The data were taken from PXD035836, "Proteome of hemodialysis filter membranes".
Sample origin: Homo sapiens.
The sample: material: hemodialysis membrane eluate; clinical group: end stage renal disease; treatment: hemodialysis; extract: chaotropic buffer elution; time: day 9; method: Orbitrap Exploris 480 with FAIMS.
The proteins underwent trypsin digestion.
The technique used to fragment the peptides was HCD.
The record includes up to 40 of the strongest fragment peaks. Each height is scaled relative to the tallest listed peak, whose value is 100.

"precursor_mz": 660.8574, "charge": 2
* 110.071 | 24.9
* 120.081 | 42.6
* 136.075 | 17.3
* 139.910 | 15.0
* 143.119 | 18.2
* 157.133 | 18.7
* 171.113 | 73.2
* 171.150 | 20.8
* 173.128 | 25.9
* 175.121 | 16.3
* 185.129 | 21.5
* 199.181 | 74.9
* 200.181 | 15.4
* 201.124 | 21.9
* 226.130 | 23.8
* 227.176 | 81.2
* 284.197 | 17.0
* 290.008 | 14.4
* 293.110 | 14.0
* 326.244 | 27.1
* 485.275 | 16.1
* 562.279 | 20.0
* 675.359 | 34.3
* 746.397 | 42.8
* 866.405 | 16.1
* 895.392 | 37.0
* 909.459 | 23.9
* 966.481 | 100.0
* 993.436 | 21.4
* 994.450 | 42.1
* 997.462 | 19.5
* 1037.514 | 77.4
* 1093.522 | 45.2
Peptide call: VAIAGYALAQMGR, probability 0.99
Modified residues: none; Molecular formula: C58H97N17O16S; Cleavages seen: 8 of 12; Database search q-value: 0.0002; Protein's organism: Homo sapiens; Neutral mass: 1319.700 Da
Peak labels: 136.075 Y immonium, 143.119 a2, 157.133 internal AI-CO, 171.113 b2, 175.121 y1, 185.129 internal AI, 284.197 b3, 562.279 y5, 675.359 y6, 746.397 y7, 909.459 y8, 966.481 y9, 1037.514 y10